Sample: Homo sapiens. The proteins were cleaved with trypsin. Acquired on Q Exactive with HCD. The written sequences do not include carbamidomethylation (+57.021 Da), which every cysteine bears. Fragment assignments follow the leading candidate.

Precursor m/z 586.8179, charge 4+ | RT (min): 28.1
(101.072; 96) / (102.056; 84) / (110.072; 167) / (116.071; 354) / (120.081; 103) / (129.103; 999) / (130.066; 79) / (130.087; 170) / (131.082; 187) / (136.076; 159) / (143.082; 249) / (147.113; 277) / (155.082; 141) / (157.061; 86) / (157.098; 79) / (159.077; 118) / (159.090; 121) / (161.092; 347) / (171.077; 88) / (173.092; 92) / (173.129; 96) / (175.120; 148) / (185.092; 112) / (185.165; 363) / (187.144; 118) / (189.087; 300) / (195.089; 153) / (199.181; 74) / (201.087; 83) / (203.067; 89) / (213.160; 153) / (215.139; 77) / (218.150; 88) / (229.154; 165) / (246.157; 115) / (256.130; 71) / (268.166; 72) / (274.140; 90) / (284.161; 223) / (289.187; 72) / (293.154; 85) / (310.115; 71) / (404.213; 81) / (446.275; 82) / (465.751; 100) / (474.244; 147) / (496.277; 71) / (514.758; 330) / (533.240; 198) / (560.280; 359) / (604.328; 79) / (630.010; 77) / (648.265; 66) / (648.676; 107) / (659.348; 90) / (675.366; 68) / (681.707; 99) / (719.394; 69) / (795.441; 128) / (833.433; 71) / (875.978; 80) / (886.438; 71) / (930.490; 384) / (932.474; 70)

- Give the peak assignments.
  147.11 -> y1; 218.15 -> y2; 289.19 -> y3; 404.21 -> y4; 604.33 -> y6; 675.37 -> y7; 833.43 -> y9; 930.49 -> y10; 465.75 -> y10++; 648.68 -> y19+++; 681.71 -> y20+++; 719.39 -> y21+++; 189.09 -> b2; 129.10 -> y1-H2O; 130.09 -> y1-NH3; 171.08 -> b2-H2O; 284.16 -> b3-H2O; 161.09 -> a2; 256.13 -> PSA internal; 310.12 -> GHD internal; 110.07 -> imm H; 120.08 -> imm F

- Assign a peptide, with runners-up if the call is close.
  STLVGHDTFTKVKPSAASIDAAK
Match confidence: 0.99

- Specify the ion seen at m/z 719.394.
  That peak, m/z 719.394, is y21+++: the last 21 residues (LVGHDTFTKVKPSAASIDAAK), charge 3+.